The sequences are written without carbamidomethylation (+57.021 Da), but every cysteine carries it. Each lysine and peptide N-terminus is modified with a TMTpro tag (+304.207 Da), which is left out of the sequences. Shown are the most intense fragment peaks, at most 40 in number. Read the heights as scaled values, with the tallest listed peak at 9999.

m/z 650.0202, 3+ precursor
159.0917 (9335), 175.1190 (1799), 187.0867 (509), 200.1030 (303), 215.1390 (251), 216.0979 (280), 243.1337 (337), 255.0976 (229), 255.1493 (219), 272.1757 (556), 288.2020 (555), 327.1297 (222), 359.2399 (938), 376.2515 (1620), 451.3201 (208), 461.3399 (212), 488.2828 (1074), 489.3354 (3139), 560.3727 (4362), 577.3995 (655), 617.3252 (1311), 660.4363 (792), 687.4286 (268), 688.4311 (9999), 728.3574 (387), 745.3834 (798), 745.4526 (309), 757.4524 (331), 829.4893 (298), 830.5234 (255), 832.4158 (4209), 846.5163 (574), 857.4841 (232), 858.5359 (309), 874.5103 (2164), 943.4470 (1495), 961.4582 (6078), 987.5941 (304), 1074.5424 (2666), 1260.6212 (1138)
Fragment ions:
m/z 175.1190: y1 +R
m/z 288.2020: y2 +I
m/z 359.2399: y3 +A
m/z 488.2828: y4 +E
m/z 617.3252: y5 +E
m/z 745.3834: y6 +Q
m/z 832.4158: y7 +S
m/z 961.4582: y8 +E
m/z 1074.5424: y9 +L
m/z 1260.6212: y10 +W
m/z 376.2515: b1 +A
m/z 489.3354: b2 +L
m/z 560.3727: b3 +A
m/z 688.4311: b4 +Q
m/z 874.5103: b5 +W
m/z 987.5941: b6 +L
m/z 728.3574: y6-NH3
m/z 943.4470: y8-H2O
m/z 857.4841: b5-NH3
m/z 461.3399: a2
m/z 660.4363: a4
m/z 846.5163: a5
m/z 200.1030: internal AQ
m/z 215.1390: internal LE-CO
m/z 216.0979: internal SQ
m/z 243.1337: internal LE
m/z 159.0917: W immonium
Candidate: ALAQWLESQEEAIR (99%)
PTMs: only the fixed ones
Elemental formula: C80[13C]7H139N21[15N]2O27
Calculated mass: 1947.0386 Da
Precursor error: +0.1 ppm
Intensity explained: 93%
Backbone bonds with an ion: 13 of 13
Source protein: Leucine-rich single-pass membrane protein 2 (LOC103059381, A0A9F2KUW0)
Residues: 144-157
Neutral mass: 1947.039 Da

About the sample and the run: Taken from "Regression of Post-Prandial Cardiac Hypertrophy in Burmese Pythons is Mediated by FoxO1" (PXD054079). Species sampled: Python bivittatus. Conditions of this sample: material: heart ventricle tissue; mixed: pooled feeding timepoints (TMT multiplex). The digesting enzyme was trypsin. Mass spectrometer used: Q Exactive HF-X. Where isotope peaks gave a fragment's charge, it was converted to its singly charged m/z.